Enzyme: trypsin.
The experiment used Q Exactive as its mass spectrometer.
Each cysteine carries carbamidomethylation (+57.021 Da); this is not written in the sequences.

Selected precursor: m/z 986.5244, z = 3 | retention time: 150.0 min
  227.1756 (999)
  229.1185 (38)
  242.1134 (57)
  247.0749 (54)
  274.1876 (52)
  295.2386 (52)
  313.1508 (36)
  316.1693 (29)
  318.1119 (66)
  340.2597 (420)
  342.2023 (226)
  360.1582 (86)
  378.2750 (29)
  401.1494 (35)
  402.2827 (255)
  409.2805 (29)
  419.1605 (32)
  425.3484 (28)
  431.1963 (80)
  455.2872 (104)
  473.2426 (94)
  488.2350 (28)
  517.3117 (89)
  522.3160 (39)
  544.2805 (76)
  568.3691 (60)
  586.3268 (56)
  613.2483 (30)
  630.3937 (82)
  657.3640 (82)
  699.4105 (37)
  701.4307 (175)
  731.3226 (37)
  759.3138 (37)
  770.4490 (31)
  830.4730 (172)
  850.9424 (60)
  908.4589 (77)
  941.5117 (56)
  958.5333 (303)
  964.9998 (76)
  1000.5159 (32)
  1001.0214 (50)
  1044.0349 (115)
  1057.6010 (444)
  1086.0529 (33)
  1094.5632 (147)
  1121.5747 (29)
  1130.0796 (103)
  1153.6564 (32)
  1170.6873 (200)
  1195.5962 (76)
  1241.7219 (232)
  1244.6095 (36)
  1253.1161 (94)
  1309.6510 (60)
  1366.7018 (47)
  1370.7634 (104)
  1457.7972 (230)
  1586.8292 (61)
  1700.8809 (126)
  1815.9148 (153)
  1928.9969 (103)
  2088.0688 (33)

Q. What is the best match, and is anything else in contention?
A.
- ILLLDMATSALDNESEAIVQEALDKVR | 99%

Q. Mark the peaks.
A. {"227.18": "b2", "1057.60": "y9", "340.26": "b3", "958.53": "b9", "402.28": "y3", "1241.72": "y11", "1457.80": "y13", "342.20": "LLD internal", "1170.69": "y10", "701.43": "y6", "830.47": "y7", "1815.91": "y16", "1094.56": "y20++", "1700.88": "y15", "1044.03": "y19++", "1370.76": "y12", "455.29": "LLLD internal", "1929.00": "y17", "1130.08": "y21++", "473.24": "LLDM internal", "1253.12": "y23++", "517.31": "y4", "360.16": "LDM internal", "630.39": "y5", "431.20": "LDMA internal", "908.46": "y16++", "1195.60": "y22++", "965.00": "y17++", "318.11": "DMA internal", "1586.83": "y14", "1309.65": "y24++", "568.37": "b5", "850.94": "y15++", "941.51": "y8-NH3", "247.07": "DM internal", "274.19": "y2", "1001.02": "y18++ isotope", "229.12": "LD internal", "699.41": "b6", "1086.05": "y20-NH3++", "1000.52": "y18++", "1153.66": "y10-NH3", "419.16": "DMAT internal", "770.45": "b7", "1121.57": "y21-NH3++"}

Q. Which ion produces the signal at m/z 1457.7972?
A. m/z 1457.7972 corresponds to y13, i.e. the last 13 residues (SEAIVQEALDKVR), charge 1+.

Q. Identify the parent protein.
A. Bile salt export pump (LOC127378842, A0A8C4HBF1), residues 612 to 638.

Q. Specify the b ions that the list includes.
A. b2, b3, b5, b6, b7 and b9.